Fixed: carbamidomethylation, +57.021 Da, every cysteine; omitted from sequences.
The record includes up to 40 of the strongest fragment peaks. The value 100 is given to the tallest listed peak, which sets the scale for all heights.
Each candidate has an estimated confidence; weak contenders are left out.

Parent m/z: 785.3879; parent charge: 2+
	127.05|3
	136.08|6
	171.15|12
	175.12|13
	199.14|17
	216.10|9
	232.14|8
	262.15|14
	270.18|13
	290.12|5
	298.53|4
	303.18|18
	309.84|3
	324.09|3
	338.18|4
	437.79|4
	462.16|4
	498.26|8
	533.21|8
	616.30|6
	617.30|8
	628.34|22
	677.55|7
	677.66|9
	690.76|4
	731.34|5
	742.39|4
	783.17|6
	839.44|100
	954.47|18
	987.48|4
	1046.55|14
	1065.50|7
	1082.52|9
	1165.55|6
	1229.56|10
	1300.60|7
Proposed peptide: VVAAM[+15.9949]QDPNPEVAGR (0.99)
Modifications: oxidation on M5 | Chemical formula: C65H108N20O23S | Monoisotopic mass: 1568.7617 Da | Precursor error: -0.3 ppm | Matched intensity: 65% | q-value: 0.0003 | Protein: Riboflavin biosynthesis protein RibD (ribD, A0A0C7CY76) | Residues: 98-112 | Species: Pseudomonas aeruginosa | Residues whose order the peaks leave open: M5-Q6, P10-V12
Ion assignments: y1+ (175.12); y2+ (232.14); y3+ (303.18); y6+ (628.34); y7+ (742.39); y8+ (839.44); y9+ (954.47); y11+ (1229.56); y12+ (1300.60); b2+ (199.14); b3+ (270.18); b7+ (731.34); y10-NH3+ (1065.50); a2+ (171.15); int(AAM[+15.9949]) (290.12); int(AM[+15.9949]QD) (462.16)

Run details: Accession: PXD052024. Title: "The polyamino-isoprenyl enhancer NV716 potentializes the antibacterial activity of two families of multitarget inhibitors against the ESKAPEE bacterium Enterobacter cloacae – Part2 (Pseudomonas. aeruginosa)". Biological source: Pseudomonas aeruginosa BWHPSA046. The sample: strain: PAO1; material: total cell lysate; extract: streptavidin enrichment of desthiobiotin-clicked proteins. Protein cleavage by trypsin. Spectra from Q Exactive Plus. These are deconvoluted peaks, so an ion of higher charge, the precursor included, can appear at its 1+ m/z.